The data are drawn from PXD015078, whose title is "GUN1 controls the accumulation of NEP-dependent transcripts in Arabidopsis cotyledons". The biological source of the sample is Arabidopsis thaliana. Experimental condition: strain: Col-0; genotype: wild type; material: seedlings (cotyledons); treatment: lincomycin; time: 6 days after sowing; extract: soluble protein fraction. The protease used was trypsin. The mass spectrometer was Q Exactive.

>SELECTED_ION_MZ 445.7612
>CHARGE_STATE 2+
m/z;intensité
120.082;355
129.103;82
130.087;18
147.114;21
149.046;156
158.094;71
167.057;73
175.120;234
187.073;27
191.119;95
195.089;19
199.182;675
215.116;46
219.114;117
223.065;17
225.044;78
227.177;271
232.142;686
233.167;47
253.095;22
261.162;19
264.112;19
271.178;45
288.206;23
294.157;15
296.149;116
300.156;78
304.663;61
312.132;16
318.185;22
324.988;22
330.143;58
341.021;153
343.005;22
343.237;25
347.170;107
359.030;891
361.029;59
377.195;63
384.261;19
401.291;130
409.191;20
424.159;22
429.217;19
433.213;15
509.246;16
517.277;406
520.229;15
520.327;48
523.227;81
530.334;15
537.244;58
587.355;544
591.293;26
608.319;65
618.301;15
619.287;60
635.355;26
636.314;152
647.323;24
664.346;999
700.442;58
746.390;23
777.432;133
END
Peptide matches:
1. LLFAVDGR, 99%
Calculated monoisotopic mass: 889.5022 Da
Error: +6.4 ppm
Matched intensity: 56%
Bond coverage: 6 of 7
Measured neutral mass: 889.508 Da
Fragment ions:
  120.082 imm(F)
  158.094 y1-NH3
  175.120 y1
  191.119 internal FA-CO
  199.182 a2
  215.116 y2-NH3
  219.114 internal FA
  227.177 b2
  232.142 y2
  233.167 internal LF-CO
  261.162 internal LF
  318.185 internal FAV
  330.143 y3-NH3
  347.170 y3
  429.217 y4-NH3
  433.213 internal FAVD
  517.277 y5
  647.323 y6-NH3
  664.346 y6
  777.432 y7